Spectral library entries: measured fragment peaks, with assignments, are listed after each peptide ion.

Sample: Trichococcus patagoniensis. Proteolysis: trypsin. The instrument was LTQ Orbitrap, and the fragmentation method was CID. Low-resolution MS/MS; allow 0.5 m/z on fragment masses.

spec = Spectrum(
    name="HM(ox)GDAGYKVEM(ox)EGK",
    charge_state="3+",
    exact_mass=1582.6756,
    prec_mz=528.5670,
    MZ=[204.24,279.68,285.04,315.14,354.74,393.12,423.63,447.11,456.99,468.03,471.54,477.17,479.01,484.79,485.74,486.52,488.03,495.73,496.65,498.04,501.35,502.67,507.34,508.41,509.71,510.68,513.47,516.89,519.04,519.75,532.33,537.03,556.00,564.12,564.89,567.11,569.86,585.22,609.28,620.49,625.46,626.41,633.57,634.36,644.21,650.54,658.63,659.30,678.24,684.21,685.22,690.49,691.50,692.45,695.71,706.89,708.21,709.11,715.81,719.34,723.80,748.13,749.16,836.19],
    intensity=[0.04,0.01,0.02,0.01,0.02,0.04,0.01,0.03,0.17,0.02,0.04,0.02,0.02,0.02,0.06,0.02,0.02,0.02,0.03,0.03,0.09,0.01,1.00,0.02,0.07,0.03,0.03,0.13,0.03,0.02,0.03,0.02,0.02,0.30,0.08,0.01,0.12,0.04,0.03,0.02,0.02,0.03,0.02,0.08,0.03,0.06,0.03,0.02,0.03,0.02,0.02,0.04,0.05,0.02,0.02,0.02,0.07,0.02,0.11,0.01,0.21,0.09,0.02,0.02],
    assignment=["","","","","","","","","b4","","","","","","","","","","","","","","","","","","","","","","","","","y10^2+","","","","b6","y5","","","b11^2+","","","","","","","","","","","","","","","y6","y6 M+1","","","y13^2+","b7","b7 M+1","y7"]
)
Match probability: 99%

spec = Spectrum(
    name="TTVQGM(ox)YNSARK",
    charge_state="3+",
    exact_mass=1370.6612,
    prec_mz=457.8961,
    MZ=[175.06,185.05,202.91,283.84,390.57,416.04,424.25,429.76,430.61,431.52,435.73,437.29,438.79,440.10,443.49,444.93,446.06,448.56,449.68,451.03,471.66,472.32,499.57,503.74,526.65,527.45,535.66,536.36,552.78,553.87,567.72,585.27,586.64,598.18,598.95,615.80,626.93,635.77,640.62,738.30,878.32,942.28],
    intensity=[0.03,0.01,0.08,0.04,0.08,0.01,0.02,0.02,0.04,0.01,0.03,0.95,0.02,0.03,0.01,0.01,0.07,0.03,0.02,0.02,0.12,0.02,0.01,0.01,0.02,0.05,0.28,0.07,0.02,0.01,0.02,1.00,0.02,0.02,0.01,0.02,0.01,0.06,0.03,0.01,0.01,0.01],
    assignment=["a2","","b2","","","","y11^3+","","","","","","","","","","","","","","y8^2+","","","","","","y9^2+","","","","","y10^2+","","","","","","y11^2+","","","",""]
)
Match probability: 99%

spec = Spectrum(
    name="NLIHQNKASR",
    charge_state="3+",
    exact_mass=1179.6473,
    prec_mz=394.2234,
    MZ=[138.30,149.88,168.97,182.80,200.00,200.91,210.15,227.22,227.96,232.29,250.79,256.29,262.27,280.69,306.17,312.75,320.71,333.21,337.28,338.48,341.05,343.44,344.99,352.34,353.47,356.44,359.71,363.09,371.15,374.26,376.04,376.87,377.90,379.54,382.88,383.81,384.75,385.54,399.33,412.67,420.70,421.45,425.92,459.47,468.54,469.97,475.92,477.24,477.91,479.16,482.39,492.47,518.21,530.27,532.70,533.83,538.84,540.00,569.76,642.53,686.14,701.82,703.22,770.90],
    intensity=[0.01,0.01,0.02,0.02,0.11,0.02,0.02,0.03,0.07,0.01,0.01,0.01,0.02,0.02,0.01,0.02,0.01,0.03,0.01,0.01,0.06,0.04,0.04,0.12,0.01,0.01,0.17,0.02,0.02,0.02,0.02,0.02,0.03,0.01,0.16,0.02,0.05,0.01,0.02,0.02,0.25,0.09,0.02,0.01,0.04,0.02,0.02,1.00,0.38,0.01,0.07,0.01,0.02,0.02,0.01,0.02,0.36,0.04,0.01,0.02,0.01,0.01,0.04,0.01],
    assignment=["","","","","a2","","","","b2","","","","","","","","","","","","b3","","","y6^2+","","","","","","","","","","","","","","","","","y7^2+","","","","","","","y8^2+","","","","","","","","y9^2+","","","","","","","y6",""]
)
Match probability: 99%